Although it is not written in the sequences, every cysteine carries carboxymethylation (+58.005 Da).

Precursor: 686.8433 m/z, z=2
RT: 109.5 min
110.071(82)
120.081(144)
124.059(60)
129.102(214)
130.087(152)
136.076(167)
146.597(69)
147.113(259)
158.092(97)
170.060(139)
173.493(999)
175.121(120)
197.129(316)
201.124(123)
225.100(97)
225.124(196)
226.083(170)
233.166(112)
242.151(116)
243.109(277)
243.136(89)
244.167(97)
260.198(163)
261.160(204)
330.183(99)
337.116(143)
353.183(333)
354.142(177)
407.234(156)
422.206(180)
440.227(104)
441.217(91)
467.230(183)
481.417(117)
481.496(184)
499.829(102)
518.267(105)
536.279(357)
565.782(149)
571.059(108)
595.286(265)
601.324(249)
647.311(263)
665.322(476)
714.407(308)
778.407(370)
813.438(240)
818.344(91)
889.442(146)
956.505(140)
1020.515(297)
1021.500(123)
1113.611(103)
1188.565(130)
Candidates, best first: {"(pyro)-QIQNQLEEM(ox)LK": "confident"}
PTMs: cyclisation to pyroglutamate on the N-terminus and oxidation on M9 | Error: +1.2 ppm | Share of listed intensity explained: 54% | Bond coverage: 9 of 10 | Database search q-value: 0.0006 | Protein: BAR/IMD domain-containing adapter protein 2 (BAIAP2, Q9UQB8) | Taxon: Homo sapiens | Observed mass: 1371.672 Da | Order not shown by the fragments: Q1-I2
Assignments: {"y1-H2O": 129.102, "y1-NH3": 130.087, "y1": 147.113, "a2": 197.129, "b2": 225.124, "internal IQ": 242.151, "internal QN": 243.109, "internal LE": 243.136, "y2": 260.198, "b3": 353.183, "y3": 407.234, "b4": 467.230, "y4-H2O": 518.267, "y4": 536.279, "y9-H2O++": 565.782, "b5": 595.286, "y5-CH4SO": 601.324, "y5-H2O": 647.311, "y5": 665.322, "y6-CH4SO": 714.407, "y6": 778.407, "y7-NH3": 889.442, "y8-CH4SO": 956.505, "y8": 1020.515}

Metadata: The sample comes from Homo sapiens. Conditions of this sample: material: immortalized podocytes, streptavidin pulldown; treatment: BioID bait Rac1; genotype: wild type. Digest: trypsin. MS instrument: Orbitrap Fusion.